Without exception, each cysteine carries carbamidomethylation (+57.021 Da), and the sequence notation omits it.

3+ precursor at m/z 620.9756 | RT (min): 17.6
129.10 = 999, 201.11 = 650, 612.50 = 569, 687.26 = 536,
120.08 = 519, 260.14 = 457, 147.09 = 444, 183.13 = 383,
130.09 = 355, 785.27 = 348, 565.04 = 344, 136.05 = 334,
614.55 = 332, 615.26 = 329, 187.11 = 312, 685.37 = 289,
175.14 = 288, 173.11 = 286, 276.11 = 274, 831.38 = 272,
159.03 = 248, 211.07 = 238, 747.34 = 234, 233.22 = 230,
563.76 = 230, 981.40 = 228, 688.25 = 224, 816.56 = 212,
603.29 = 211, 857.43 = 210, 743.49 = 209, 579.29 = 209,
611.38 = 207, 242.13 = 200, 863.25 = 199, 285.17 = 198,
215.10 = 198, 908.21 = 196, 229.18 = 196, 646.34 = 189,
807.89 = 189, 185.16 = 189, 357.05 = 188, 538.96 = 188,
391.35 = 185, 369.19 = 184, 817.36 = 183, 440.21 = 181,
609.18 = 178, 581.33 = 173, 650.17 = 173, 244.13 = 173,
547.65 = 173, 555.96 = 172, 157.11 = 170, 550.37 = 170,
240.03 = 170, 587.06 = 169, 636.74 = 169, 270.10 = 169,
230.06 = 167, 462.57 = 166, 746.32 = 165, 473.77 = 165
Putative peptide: EVEEFKHFQPGDASIK (prob. 99%)
Formula: C84H125N21O27
Calculated monoisotopic mass: 1859.9054 Da
Share of listed intensity explained: 33%
Cleavages seen: 7 of 15
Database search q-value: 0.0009
Measured neutral mass: 1859.905 Da
Order not shown by the fragments: E1-V2, E3-F5, H7-Q9, G11-S14
Explained peaks:
129.10 = 999 "y1-H2O", 201.11 = 650 "a2", 612.50 = 569 "unassigned", 687.26 = 536 "y7",
120.08 = 519 "imm. F", 260.14 = 457 "y2", 147.09 = 444 "y1", 183.13 = 383 "unassigned",
130.09 = 355 "unassigned", 785.27 = 348 "unassigned", 565.04 = 344 "unassigned", 136.05 = 334 "unassigned",
614.55 = 332 "y11²⁺", 615.26 = 329 "parent-H2O³⁺", 187.11 = 312 "unassigned", 685.37 = 289 "unassigned",
175.14 = 288 "unassigned", 173.11 = 286 "unassigned", 276.11 = 274 "unassigned", 831.38 = 272 "unassigned",
159.03 = 248 "unassigned", 211.07 = 238 "b2-H2O", 747.34 = 234 "unassigned", 233.22 = 230 "unassigned",
563.76 = 230 "unassigned", 981.40 = 228 "unassigned", 688.25 = 224 "y7 13C", 816.56 = 212 "unassigned",
603.29 = 211 "unassigned", 857.43 = 210 "unassigned", 743.49 = 209 "unassigned", 579.29 = 209 "unassigned",
611.38 = 207 "unassigned", 242.13 = 200 "y2-H2O", 863.25 = 199 "unassigned", 285.17 = 198 "unassigned",
215.10 = 198 "unassigned", 908.21 = 196 "unassigned", 229.18 = 196 "b2", 646.34 = 189 "unassigned",
807.89 = 189 "unassigned", 185.16 = 189 "unassigned", 357.05 = 188 "unassigned", 538.96 = 188 "unassigned",
391.35 = 185 "unassigned", 369.19 = 184 "unassigned", 817.36 = 183 "unassigned", 440.21 = 181 "unassigned",
609.18 = 178 "unassigned", 581.33 = 173 "unassigned", 650.17 = 173 "unassigned", 244.13 = 173 "unassigned",
547.65 = 173 "unassigned", 555.96 = 172 "unassigned", 157.11 = 170 "unassigned", 550.37 = 170 "y10²⁺",
240.03 = 170 "unassigned", 587.06 = 169 "unassigned", 636.74 = 169 "b10²⁺", 270.10 = 169 "unassigned",
230.06 = 167 "unassigned", 462.57 = 166 "unassigned", 746.32 = 165 "unassigned", 473.77 = 165 "unassigned"

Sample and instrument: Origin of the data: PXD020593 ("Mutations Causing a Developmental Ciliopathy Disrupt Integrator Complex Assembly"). Species in the dataset: Drosophila melanogaster and Homo sapiens. Enzyme used for proteolysis: trypsin. Run on Orbitrap Fusion. Fragment masses are of low resolution, good to about 0.5 m/z.